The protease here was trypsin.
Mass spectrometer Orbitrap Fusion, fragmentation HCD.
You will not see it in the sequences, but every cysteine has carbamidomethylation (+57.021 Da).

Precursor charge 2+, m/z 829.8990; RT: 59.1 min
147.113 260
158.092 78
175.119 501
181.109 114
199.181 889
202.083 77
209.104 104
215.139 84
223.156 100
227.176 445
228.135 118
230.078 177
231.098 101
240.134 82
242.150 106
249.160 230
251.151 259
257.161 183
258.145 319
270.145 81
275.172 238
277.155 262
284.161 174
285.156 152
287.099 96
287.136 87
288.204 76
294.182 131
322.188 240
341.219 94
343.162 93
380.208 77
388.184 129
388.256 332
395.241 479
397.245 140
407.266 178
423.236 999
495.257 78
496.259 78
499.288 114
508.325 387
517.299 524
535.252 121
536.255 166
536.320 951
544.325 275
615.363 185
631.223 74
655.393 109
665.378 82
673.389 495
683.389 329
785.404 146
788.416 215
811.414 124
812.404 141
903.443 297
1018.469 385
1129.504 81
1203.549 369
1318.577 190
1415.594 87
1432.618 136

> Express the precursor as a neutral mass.
Mass (neutral) 1657.783 Da, computed as (m/z − 1.00728) × 2.

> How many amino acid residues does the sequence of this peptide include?
Residue count: 15.

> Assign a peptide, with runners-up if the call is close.
1) ILNN[+0.9840]GQDDDGVELQK [99%]

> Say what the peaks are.
y1 147.113
a2 199.181
b2 227.176
y2-H2O 257.161
y2-NH3 258.145
y2 275.172
int(NN[+0.9840]G) 287.099
b3 341.219
int(LNN[+0.9840]) 343.162
y3 388.256
b5-H2O 495.257
y4-H2O 499.288
y4 517.299
y6 673.389
y7 788.416
y8 903.443
y9 1018.469
y10-NH3 1129.504
y11 1203.549
y12 1318.577
y13-NH3 1415.594
y13 1432.618